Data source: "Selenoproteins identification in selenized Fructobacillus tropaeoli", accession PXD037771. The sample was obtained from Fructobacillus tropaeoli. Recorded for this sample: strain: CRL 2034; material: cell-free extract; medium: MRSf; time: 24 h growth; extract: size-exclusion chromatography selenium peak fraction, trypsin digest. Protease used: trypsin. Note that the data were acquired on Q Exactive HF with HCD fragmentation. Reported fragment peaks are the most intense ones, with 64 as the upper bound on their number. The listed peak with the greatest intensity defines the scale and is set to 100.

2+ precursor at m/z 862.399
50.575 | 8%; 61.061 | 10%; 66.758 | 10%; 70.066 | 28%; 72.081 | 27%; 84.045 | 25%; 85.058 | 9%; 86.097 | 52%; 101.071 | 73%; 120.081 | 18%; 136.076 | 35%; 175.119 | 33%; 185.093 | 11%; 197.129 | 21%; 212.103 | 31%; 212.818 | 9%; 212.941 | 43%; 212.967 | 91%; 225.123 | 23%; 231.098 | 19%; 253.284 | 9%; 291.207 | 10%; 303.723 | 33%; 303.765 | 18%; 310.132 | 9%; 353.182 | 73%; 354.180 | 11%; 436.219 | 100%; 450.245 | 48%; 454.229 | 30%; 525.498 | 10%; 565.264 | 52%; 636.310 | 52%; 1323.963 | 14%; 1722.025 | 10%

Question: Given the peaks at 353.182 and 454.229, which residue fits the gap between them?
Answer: Gap of 101.047 observed, consistent with residue mass 101.048 for threonine (T).

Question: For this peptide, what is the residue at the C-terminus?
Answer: R (arginine).

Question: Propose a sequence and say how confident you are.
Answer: (pyro)-QLQTEYDNIADFQR
Confidence: 0.99
Other possibilities: none found

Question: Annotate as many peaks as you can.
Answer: 175.119 (y1 +R); 450.245 (y3 +FQ); 636.310 (y5 +AD); 225.123 (b2 +(pyro)-QL); 353.182 (b3 +Q); 454.229 (b4 +T); 436.219 (b4-H2O); 84.045 (a1); 197.129 (a2); 231.098 (int. TE); 86.097 (L/I immonium); 101.071 (Q immonium); 120.081 (F immonium); 136.076 (Y immonium)

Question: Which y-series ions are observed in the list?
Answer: y1, y3 and y5.

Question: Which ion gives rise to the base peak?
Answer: At m/z 436.219 the ion is b4-H2O, which denotes the first 4 residues (QLQT), charge 1+ after loss of water.